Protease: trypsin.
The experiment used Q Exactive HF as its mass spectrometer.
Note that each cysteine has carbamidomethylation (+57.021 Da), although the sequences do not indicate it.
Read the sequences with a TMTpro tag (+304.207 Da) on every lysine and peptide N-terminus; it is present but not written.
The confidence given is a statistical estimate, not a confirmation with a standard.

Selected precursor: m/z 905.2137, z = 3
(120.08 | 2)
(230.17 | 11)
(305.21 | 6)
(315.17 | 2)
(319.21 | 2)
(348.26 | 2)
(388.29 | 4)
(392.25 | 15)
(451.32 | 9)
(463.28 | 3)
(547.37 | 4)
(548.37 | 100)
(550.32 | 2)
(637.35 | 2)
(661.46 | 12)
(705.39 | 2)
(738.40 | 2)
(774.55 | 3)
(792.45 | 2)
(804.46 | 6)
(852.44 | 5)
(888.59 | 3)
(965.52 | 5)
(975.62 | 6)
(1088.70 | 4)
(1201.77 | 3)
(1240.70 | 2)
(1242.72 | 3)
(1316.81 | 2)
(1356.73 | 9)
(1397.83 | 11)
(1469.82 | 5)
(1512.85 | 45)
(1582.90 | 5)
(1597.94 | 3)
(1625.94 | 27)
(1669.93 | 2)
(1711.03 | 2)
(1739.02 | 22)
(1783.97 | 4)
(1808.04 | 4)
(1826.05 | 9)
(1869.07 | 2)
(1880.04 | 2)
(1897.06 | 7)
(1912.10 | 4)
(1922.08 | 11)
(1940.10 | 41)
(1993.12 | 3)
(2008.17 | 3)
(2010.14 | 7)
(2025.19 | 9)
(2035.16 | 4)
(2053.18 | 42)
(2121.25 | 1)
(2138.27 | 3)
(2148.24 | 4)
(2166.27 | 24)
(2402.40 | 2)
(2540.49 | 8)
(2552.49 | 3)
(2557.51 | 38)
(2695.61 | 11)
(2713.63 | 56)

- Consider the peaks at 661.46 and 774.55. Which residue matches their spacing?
  The observed gap, 113.09, agrees with the residue mass of leucine or isoleucine (L/I), 113.08.

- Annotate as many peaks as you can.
  451.32 y1 | 548.37 y2 | 661.46 y3 | 774.55 y4 | 888.59 y5 | 975.62 y6 | 1088.70 y7 | 1316.81 y9 | 392.25 b1 | 463.28 b2 | 550.32 b3 | 637.35 b4 | 738.40 b5 | 852.44 b6 | 965.52 b7 | 1397.83 b8 | 1512.85 b9 | 1625.94 b10 | 1739.02 b11 | 1826.05 b12 | 1940.10 b13 | 2053.18 b14 | 2166.27 b15 | 1808.04 b12-H2O | 1922.08 b13-H2O | 2035.16 b14-H2O | 2148.24 b15-H2O | 1597.94 a10 | 1711.03 a11 | 1912.10 a13 | 2025.19 a14 | 2138.27 a15 | 2713.63 precursor | 315.17 int(LSN) | 305.21 tag ion

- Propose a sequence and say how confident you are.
  SASSTNLKDILSNLIPK, probability 0.99

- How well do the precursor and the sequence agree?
  The calculated m/z comes out at 905.2142, for an error of -0.5 ppm.

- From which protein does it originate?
  Citrate synthase, mitochondrial (Cs, Q8VHF5), residues 27 to 43 (not unique: other genes encoding it, 1).